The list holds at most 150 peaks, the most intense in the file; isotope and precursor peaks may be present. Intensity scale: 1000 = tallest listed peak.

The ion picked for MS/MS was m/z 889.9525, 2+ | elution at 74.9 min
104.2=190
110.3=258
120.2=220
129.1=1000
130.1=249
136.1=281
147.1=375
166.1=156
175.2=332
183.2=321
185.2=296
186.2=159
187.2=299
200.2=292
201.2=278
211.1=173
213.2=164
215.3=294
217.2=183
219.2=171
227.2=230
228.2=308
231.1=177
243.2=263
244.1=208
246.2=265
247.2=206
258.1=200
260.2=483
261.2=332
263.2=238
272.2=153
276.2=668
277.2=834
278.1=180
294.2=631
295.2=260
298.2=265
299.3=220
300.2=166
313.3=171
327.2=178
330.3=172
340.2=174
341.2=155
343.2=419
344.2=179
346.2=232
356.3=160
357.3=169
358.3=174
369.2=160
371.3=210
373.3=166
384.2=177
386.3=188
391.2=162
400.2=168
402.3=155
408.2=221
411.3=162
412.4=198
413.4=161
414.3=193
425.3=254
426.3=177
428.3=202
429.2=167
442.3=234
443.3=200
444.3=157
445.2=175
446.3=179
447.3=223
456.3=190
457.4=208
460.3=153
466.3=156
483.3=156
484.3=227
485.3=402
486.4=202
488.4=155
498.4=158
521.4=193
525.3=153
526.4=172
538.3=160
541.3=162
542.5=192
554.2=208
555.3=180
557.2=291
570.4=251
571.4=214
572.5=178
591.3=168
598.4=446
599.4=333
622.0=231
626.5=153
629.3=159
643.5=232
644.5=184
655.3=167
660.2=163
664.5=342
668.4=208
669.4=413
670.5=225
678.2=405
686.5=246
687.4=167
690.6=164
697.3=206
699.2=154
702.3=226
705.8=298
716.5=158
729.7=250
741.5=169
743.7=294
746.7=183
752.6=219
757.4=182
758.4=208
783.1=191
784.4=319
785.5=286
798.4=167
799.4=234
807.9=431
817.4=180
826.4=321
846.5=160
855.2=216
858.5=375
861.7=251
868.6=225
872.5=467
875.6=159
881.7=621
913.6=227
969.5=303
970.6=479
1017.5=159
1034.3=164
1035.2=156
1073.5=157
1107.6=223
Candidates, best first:
- KVDAALADKEAELMQF - 0.99
Mods: none | Precursor error: -0.9 ppm | Share of listed intensity explained: 17% | Observed mass: 1777.890 Da
Matched peaks: 276.2 y2-H2O, 294.2 y2, 598.4 b6, 343.2 b3, 669.4 b7, 485.3 b5, 826.4 y15^2, 784.4 b8, 228.2 b2, 200.2 a2, 425.3 y3, 570.4 a6, 670.5 b7 iso1, 408.2 y3-NH3, 120.2 Imm-F, 414.3 b4, 386.3 a4, 211.1 b2-NH3, 538.3 y4, 166.1 y1

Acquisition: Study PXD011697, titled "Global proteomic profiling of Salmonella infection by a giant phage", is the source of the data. The biological material was derived from Salmonella phage SPN3US. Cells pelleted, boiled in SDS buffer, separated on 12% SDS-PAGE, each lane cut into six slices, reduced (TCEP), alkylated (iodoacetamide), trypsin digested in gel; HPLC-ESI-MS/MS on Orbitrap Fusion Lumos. Sample conditions: material: cells; medium: M9CA medium with glucose. Protease for the digest: trypsin. MS/MS acquired on Orbitrap Fusion Lumos. Fragment m/z values are accurate only to about 0.5.